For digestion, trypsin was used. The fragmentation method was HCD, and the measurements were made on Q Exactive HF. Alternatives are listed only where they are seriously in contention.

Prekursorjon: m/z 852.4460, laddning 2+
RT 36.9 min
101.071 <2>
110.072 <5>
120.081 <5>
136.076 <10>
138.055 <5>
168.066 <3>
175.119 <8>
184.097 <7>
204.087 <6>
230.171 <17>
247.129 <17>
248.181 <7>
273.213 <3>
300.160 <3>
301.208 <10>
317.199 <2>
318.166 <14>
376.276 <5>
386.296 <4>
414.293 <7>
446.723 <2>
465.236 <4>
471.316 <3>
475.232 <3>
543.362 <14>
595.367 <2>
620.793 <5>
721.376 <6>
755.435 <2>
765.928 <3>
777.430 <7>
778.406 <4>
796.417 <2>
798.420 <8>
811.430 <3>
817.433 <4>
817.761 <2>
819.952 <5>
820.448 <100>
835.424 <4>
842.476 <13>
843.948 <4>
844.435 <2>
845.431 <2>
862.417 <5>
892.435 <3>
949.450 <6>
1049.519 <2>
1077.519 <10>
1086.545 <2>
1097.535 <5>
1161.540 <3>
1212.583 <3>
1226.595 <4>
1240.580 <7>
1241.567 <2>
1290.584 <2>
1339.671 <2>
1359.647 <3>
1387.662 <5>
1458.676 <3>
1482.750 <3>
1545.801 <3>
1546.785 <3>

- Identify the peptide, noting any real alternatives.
  - [TMT6plex]-AIGM[Oxidation]EDSPDLLAAR (99%)

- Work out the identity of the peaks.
  y1 = 175.119, y5 = 543.362, y7 = 755.435, y8 = 842.476, y10 = 1086.545, b1 = 301.208, b2 = 414.293, b3 = 471.316, b6 = 862.417, b7 = 949.450, b9 = 1161.540, b6-CH4SO = 798.420, b9-CH4SO = 1097.535, a1 = 273.213, a2 = 386.296, prec-CH4SO^2 = 820.448, tag ion = 230.171

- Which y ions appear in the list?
  y1, y5, y7, y8 and y10.

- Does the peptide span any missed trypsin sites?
  Missed sites: 0.

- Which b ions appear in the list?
  b1, b2, b3, b6, b7 and b9.

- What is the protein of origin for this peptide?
  Asparagine synthetase [glutamine-hydrolyzing] (Asns, P49088), residues 287 to 300.